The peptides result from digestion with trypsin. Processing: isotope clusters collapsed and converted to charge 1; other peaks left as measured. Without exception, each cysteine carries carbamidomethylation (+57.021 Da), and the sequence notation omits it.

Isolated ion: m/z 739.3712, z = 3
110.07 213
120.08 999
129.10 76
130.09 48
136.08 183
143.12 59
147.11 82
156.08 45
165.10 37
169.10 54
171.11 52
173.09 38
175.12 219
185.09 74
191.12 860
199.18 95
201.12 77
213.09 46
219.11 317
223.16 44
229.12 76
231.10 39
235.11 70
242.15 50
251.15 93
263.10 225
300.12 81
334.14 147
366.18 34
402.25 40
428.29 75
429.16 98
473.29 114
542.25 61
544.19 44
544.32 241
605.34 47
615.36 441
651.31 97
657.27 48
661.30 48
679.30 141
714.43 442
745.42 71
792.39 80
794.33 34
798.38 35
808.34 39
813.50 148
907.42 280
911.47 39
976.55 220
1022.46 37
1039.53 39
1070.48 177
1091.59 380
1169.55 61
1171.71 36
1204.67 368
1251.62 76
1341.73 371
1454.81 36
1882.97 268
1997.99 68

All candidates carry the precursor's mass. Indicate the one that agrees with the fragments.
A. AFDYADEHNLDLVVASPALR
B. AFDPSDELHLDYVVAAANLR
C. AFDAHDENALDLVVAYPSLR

Option B. Matched b and y ions by option: 5 for A, 16 for B and 6 for C.

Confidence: confident, 99%
Peak annotations: 110.07 Imm-H, 120.08 Imm-F, 136.08 Imm-Y, 143.12 int. VA-CO, 171.11 int. VA, 175.12 y1, 185.09 int. PS, 191.12 a2, 201.12 int. LD-CO, 213.09 int. DP, 219.11 b2, 223.16 int. LH-CO, 229.12 int. LD, 235.11 int. FD-CO, 242.15 int. VAA, 251.15 int. LH, 263.10 int. FD, 300.12 int. DPS, 334.14 b3, 366.18 int. HLD, 402.25 y3, 429.16 int. PSDE, 473.29 y4, 542.25 int. PSDEL, 544.32 y5, 615.36 y6, 679.30 int. PSDELH, 714.43 y7, 813.50 y8, 976.55 y9, 1091.59 y10, 1204.67 y11, 1341.73 y12, 1454.81 y13, 1882.97 y17, 1997.99 y18